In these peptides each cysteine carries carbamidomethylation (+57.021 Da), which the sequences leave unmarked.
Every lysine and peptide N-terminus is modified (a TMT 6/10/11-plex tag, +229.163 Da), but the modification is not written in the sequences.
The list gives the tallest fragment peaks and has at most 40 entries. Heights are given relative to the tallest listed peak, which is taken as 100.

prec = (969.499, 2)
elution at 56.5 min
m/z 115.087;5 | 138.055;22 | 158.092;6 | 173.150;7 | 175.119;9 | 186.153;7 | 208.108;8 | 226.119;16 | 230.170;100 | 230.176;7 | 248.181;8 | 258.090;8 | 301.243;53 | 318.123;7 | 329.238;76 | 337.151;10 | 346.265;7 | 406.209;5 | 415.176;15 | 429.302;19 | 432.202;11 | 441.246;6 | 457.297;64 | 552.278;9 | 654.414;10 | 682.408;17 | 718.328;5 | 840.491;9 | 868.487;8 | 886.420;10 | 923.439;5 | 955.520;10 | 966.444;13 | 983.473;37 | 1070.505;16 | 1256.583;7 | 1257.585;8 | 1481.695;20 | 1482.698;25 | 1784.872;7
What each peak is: y(1)+ 175.119 | y(3)+ 432.202 | y(6)+ 718.328 | y(8)+ 886.420 | y(9)+ 983.473 | y(10)+ 1070.505 | y(11)+ 1256.583 | y(13)+ 1481.695 | b(1)+ 329.238 | b(2)+ 457.297 | b(4)+ 682.408 | b(5)+ 868.487 | b(6)+ 955.520 | y(1)-NH3+ 158.092 | y(2)-NH3+ 318.123 | y(3)-NH3+ 415.176 | y(9)-NH3+ 966.444 | a(1)+ 301.243 | a(2)+ 429.302 | a(4)+ 654.414 | a(5)+ 840.491 | QP internal 226.119 | PC internal 258.090 | PPAGTQ internal 552.278 | intact tag 230.170 | y(11)+ iso1 1257.585 | y(13)+ iso1 1482.698
Best match: VQPQWSPPAGTQPCR (confidence 99%)
Molecular formula: C82[13C]4H133N24[15N]O24S
Calculated monoisotopic mass: 1936.9781 Da
Explained intensity: 85%
Bond coverage: 9 of 14
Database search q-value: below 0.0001
Source protein: Cysteine--tRNA ligase, cytoplasmic (CARS1, P49589)
Taxon: Homo sapiens
Observed mass: 1936.983 Da

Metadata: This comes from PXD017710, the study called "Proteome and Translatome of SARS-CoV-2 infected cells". The sample analysed here came from Homo sapiens. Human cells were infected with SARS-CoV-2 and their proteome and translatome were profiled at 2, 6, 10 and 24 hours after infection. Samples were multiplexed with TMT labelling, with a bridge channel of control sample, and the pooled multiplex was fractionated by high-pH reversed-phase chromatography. Sample details: run type: fraction series; material: cells; fraction: 6. The digest was prepared with trypsin. The spectra come from Q Exactive HF, and fragmentation was by HCD.